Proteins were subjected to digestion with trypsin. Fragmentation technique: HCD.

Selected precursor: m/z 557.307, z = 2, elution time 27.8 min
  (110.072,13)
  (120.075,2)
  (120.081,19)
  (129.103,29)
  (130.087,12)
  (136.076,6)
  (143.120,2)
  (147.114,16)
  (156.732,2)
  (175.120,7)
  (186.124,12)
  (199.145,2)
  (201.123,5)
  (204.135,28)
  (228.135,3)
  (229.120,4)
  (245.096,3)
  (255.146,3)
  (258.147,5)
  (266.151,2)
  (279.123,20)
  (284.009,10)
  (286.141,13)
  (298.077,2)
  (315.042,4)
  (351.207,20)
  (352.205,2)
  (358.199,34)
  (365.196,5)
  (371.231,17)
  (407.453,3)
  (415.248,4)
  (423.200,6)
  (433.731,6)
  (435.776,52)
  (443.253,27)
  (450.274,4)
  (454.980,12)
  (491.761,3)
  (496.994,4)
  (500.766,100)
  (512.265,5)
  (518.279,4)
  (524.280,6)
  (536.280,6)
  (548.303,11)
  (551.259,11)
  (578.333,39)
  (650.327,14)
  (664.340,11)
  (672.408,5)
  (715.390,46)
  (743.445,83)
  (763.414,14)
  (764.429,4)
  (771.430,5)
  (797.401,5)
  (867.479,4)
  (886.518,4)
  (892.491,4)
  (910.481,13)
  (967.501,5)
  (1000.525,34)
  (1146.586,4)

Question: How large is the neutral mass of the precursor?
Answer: It comes to 1112.599 Da, via (m/z − 1.00728) × 2.

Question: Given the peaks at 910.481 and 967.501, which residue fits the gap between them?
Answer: The match is glycine (G): gap 57.020, residue mass 57.021.

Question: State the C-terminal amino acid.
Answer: That is lysine (K).

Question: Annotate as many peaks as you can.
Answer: 147.114 y1; 204.135 y2; 351.207 y3; 450.274 y4; 578.333 y6; 715.390 y7; 358.199 y7++; 443.253 y9++; 1000.525 y10; 500.766 y10++; 229.120 b2; 286.141 b3; 536.280 b5; 664.340 b7; 763.414 b8; 910.481 b9; 967.501 b10; 129.103 y1-H2O; 130.087 y1-NH3; 186.124 y2-H2O; 518.279 b5-H2O; 201.123 a2; 258.147 a3; 548.303 p-H2O++; 228.135 int(GAV); 365.196 int(GIHG); 423.200 int(N(+0.98)GIH); 110.072 imm(H); 120.081 imm(F)

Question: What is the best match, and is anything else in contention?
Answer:
1) IN(+0.98)GIHGAVFGK, 99%

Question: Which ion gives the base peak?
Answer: Peak m/z 500.766 -> y10++: the last 10 residues (NGIHGAVFGK), charge 2+.

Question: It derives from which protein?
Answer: Protein mono-ADP-ribosyltransferase PARP11 (PARP11, Q9NR21), residues 223 to 233.

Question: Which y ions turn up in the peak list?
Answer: y1, y2, y3, y4, y6, y7, y9 and y10.

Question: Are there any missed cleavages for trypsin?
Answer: It has none.